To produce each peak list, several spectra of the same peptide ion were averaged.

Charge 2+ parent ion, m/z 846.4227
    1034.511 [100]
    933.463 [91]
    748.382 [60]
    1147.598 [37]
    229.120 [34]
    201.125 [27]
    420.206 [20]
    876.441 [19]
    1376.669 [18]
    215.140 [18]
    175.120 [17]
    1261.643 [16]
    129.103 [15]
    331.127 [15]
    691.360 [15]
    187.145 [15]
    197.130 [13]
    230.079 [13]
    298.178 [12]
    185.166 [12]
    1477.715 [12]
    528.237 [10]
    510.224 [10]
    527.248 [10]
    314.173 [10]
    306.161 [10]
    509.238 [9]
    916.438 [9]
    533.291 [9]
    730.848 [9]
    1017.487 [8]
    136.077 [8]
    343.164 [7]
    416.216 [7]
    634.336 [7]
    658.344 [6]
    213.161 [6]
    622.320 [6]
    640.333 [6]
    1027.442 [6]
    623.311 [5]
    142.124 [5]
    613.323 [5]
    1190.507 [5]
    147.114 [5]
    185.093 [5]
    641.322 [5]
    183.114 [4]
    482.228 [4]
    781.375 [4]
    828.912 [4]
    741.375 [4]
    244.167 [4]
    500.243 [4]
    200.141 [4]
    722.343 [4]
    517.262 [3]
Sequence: LTTN(+0.98)NLTGQGGTINMR
Certainty: 0.95
Mods: deamidation on N4; Elemental formula: C68H118N22O26S; Theoretical neutral mass: 1690.8308 Da; Explained intensity: 74%
Ions assigned: 175.120 = y1, 187.145 = a2, 197.130 = b2-H2O, 215.140 = b2, 230.079 = N(+0.98)N internal, 298.178 = b3-H2O, 306.161 = y2, 331.127 = TN(+0.98)N internal, 343.164 = N(+0.98)NL internal, 420.206 = y3, 527.248 = b5-H2O, 528.237 = b5-NH3, 533.291 = y4, 622.320 = y12-H2O 2+, 634.336 = y5, 640.333 = b6-H2O, 641.322 = b6-NH3, 658.344 = b6, 691.360 = y6, 730.848 = y14-NH3 2+, 748.382 = y7, 781.375 = y15-NH3 2+, 876.441 = y8, 916.438 = y9-NH3, 933.463 = y9, 1017.487 = y10-NH3, 1034.511 = y10, 1147.598 = y11, 1261.643 = y12, 1376.669 = y13, 1477.715 = y14

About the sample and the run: This one is from Escherichia coli. Note that fragmentation was by HCD.